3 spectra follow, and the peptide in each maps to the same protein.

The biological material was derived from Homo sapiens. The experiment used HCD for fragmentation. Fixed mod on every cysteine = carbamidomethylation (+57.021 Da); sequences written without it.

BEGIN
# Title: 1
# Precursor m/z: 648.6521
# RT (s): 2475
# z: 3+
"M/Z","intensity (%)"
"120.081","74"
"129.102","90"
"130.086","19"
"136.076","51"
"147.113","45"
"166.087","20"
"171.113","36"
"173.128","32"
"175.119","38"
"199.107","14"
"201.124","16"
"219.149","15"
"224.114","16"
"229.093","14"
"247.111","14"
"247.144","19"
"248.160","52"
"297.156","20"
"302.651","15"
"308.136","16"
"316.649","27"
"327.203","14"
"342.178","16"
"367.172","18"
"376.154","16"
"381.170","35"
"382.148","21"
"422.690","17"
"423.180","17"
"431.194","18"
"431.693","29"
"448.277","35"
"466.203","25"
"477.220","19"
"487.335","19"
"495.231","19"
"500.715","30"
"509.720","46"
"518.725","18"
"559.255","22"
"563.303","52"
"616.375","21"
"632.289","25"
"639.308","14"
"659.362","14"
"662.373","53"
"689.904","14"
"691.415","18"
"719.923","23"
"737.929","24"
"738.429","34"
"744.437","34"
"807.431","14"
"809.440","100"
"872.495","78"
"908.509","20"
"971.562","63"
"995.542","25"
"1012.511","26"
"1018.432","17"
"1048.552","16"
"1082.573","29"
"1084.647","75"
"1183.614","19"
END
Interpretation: [Carbamyl]-NHSLHETSSVFVDSLTK
Certainty: 0.99
Annotation:
120.081: immonium F
129.102: y1-H2O
130.086: y1-NH3
147.113: y1
173.128: SL-CO internal
201.124: SL internal
219.149: VF-CO internal
247.144: VF internal
248.160: y2
308.136: b5-NH3²⁺
316.649: b5²⁺
381.170: b6²⁺
382.148: b3
422.690: b7-H2O²⁺
423.180: b7-NH3²⁺
431.693: b7²⁺
448.277: y4
466.203: b8-H2O²⁺
477.220: b4-H2O
495.231: b4
509.720: b9-H2O²⁺
518.725: b9²⁺
559.255: b10-H2O²⁺
563.303: y5
632.289: b5
662.373: y6
809.440: y7
908.509: y8
995.542: y9
1018.432: b9-H2O
1082.573: y10
1183.614: y11

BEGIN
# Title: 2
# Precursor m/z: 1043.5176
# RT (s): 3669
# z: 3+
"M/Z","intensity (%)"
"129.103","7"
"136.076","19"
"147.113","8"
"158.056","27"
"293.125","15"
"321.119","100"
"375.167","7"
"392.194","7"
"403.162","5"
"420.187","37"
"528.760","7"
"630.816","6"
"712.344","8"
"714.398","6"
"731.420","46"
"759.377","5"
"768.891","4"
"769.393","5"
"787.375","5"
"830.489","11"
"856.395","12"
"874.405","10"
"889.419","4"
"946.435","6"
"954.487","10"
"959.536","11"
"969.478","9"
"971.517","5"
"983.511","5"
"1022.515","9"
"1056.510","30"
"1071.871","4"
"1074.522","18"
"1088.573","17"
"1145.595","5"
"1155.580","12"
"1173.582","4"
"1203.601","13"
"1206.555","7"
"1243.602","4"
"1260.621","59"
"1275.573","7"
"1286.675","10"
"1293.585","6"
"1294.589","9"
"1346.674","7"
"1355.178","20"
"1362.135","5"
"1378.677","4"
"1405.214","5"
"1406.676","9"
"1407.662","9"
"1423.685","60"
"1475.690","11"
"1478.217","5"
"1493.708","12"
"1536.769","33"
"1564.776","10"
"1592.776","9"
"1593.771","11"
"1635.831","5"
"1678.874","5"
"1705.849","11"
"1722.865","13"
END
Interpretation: [Carbamyl]-NYVPSREGPYSISVLYGDEEVPRSPFK
Certainty: 0.99
Annotation:
129.103: y1-H2O
136.076: immonium Y
147.113: y1
158.056: b1
293.125: a2
321.119: b2
392.194: a3
403.162: b3-NH3
420.187: b3
630.816: y11²⁺
712.344: y12²⁺
714.398: y6-NH3
731.420: y6
768.891: y13²⁺
769.393: y13²⁺ 13C
830.489: y7
889.419: b7
946.435: b8
959.536: y8
1088.573: y9
1203.601: y10
1206.555: b10
1243.602: y11-NH3
1260.621: y11
1275.573: b11-H2O
1293.585: b11
1294.589: b11 13C
1346.674: y24-NH3²⁺
1355.178: y24²⁺
1378.677: a12
1406.676: b12
1423.685: y12
1475.690: b13-H2O
1493.708: b13
1536.769: y13
1564.776: precursor²⁺
1592.776: b14
1593.771: b14 13C
1635.831: y14
1705.849: b15
1722.865: y15

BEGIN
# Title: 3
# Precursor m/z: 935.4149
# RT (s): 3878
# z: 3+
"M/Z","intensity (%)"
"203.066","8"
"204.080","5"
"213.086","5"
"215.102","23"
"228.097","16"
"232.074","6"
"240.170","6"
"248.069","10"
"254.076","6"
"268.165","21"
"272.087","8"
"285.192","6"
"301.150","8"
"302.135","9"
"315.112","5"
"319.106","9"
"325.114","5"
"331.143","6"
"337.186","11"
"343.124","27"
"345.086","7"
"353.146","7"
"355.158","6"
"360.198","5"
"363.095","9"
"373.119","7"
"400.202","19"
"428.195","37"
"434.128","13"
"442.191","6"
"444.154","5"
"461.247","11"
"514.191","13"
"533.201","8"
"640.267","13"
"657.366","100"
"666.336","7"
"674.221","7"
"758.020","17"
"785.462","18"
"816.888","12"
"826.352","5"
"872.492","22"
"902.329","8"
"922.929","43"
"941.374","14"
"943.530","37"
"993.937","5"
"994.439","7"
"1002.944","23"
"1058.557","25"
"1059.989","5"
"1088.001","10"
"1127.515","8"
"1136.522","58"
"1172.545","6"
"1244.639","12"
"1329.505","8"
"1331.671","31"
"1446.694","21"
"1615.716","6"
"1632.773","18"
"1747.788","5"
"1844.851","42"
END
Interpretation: VDSCAPGLCPDWDSWDASKPVTNAR
Certainty: 0.99
Annotation:
203.066: DS internal
204.080: CA-CO internal
213.086: PD internal
215.102: b2
232.074: CA internal
248.069: SC internal
268.165: PGL internal
302.135: b3
319.106: SCA internal
331.143: GLC internal
345.086: DSC-H2O internal
360.198: y3
363.095: DSC internal
373.119: CPD internal
428.195: PGLC internal
444.154: b4-H2O
461.247: y4
514.191: PDWD internal
533.201: b5
657.366: y6
666.336: y12²⁺
785.462: y7
816.888: y14²⁺
872.492: y8
922.929: y16²⁺
943.530: y9
993.937: y17-H2O²⁺
994.439: y17-NH3²⁺
1002.944: y17²⁺
1058.557: y10
1088.001: y19²⁺
1127.515: y20-H2O²⁺
1136.522: y20²⁺
1244.639: y11
1331.671: y12
1446.694: y13
1632.773: y14
1747.788: y15
1844.851: y16

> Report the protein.
Filamin-A (FLNA, P21333).